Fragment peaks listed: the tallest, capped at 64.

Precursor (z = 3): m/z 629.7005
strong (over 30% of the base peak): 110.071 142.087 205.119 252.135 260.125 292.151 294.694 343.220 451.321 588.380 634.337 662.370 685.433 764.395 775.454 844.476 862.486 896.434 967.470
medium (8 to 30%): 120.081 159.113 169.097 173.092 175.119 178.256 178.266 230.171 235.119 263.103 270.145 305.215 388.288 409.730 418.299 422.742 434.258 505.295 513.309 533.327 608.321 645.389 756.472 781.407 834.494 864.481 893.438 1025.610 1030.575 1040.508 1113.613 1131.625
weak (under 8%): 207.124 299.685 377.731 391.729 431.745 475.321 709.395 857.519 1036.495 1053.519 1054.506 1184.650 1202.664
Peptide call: [TMTpro]-LDELSPATAPHK[TMTpro] (confidence 0.99)
PTMs: a TMTpro tag on the N-terminus and a TMTpro tag on K12
Backbone bonds with an ion: 10 of 11
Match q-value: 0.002
Protein: Ferrochelatase, mitochondrial (Fech, P22315)
Residues: 146-157
Neutral mass: 1886.080 Da
Specificity: one end was not made by the enzyme
Residues whose order the peaks leave open: P6-A7
Peak annotations: b5 at 862.486, y3 at 685.433, y1 at 451.321, y3^2 at 343.220, y2^2 at 294.694, b3 at 662.370, b4 at 775.454, y2 at 588.380, b5-H2O at 844.476, int PAT-H2O at 252.135, imm H at 110.071, int PH at 235.119, b2 at 533.327, tag ion at 305.215, y7 at 1025.610, int AT at 173.092, y7^2 at 513.309, int PA at 169.097, b1 at 418.299, b7 at 1030.575, int PAT at 270.145, b8 at 1131.625, b8-H2O at 1113.613, y4 at 756.472, a5 at 834.494, b9-H2O at 1184.650, b9 at 1202.664, y5 at 857.519, int PH-CO at 207.124

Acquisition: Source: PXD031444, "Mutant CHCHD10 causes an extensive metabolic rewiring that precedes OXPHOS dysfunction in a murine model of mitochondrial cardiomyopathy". Sample species: Mus musculus. The protein sample was treated with trypsin for digestion. MS/MS on Orbitrap Fusion Lumos, fragmentation by HCD.